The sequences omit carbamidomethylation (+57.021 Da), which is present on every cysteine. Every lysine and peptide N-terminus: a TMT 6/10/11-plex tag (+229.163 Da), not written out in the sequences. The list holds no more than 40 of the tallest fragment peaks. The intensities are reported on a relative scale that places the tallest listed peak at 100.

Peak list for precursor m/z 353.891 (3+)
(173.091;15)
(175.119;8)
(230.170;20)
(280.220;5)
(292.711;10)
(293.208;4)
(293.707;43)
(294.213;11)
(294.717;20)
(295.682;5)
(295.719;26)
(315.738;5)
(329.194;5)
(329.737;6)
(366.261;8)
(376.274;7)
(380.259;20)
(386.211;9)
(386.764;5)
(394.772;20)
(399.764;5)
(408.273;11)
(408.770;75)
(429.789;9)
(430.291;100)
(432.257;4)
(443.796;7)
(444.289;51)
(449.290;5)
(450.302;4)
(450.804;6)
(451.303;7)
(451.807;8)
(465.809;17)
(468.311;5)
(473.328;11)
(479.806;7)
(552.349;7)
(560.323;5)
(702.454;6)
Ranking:
#1 TVWLVGR (confidence 65%)
#2 other (confidence 35%)
Neutral mass: 1058.651 Da
Fragment ions:
(173.091;15) <unknown>
(175.119;8) <y1>
(230.170;20) <intact tag>
(280.220;5) <unknown>
(292.711;10) <unknown>
(293.208;4) <unknown>
(293.707;43) <unknown>
(294.213;11) <unknown>
(294.717;20) <unknown>
(295.682;5) <unknown>
(295.719;26) <unknown>
(315.738;5) <unknown>
(329.194;5) <unknown>
(329.737;6) <unknown>
(366.261;8) <unknown>
(376.274;7) <unknown>
(380.259;20) <unknown>
(386.211;9) <unknown>
(386.764;5) <unknown>
(394.772;20) <unknown>
(399.764;5) <unknown>
(408.273;11) <unknown>
(408.770;75) <unknown>
(429.789;9) <unknown>
(430.291;100) <b2>
(432.257;4) <unknown>
(443.796;7) <unknown>
(444.289;51) <y4>
(449.290;5) <unknown>
(450.302;4) <unknown>
(450.804;6) <unknown>
(451.303;7) <unknown>
(451.807;8) <unknown>
(465.809;17) <unknown>
(468.311;5) <unknown>
(473.328;11) <unknown>
(479.806;7) <unknown>
(552.349;7) <unknown>
(560.323;5) <unknown>
(702.454;6) <unknown>

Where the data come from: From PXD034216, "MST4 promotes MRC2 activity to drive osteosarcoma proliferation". The sample derives from Homo sapiens. Experimental condition: strain: SaOS-2; material: osteosarcoma cells; tmt mix: MST4 overexpression and empty vector control, three replicates each. Proteins were digested with trypsin. MS instrument: Orbitrap Fusion | fragmentation: HCD.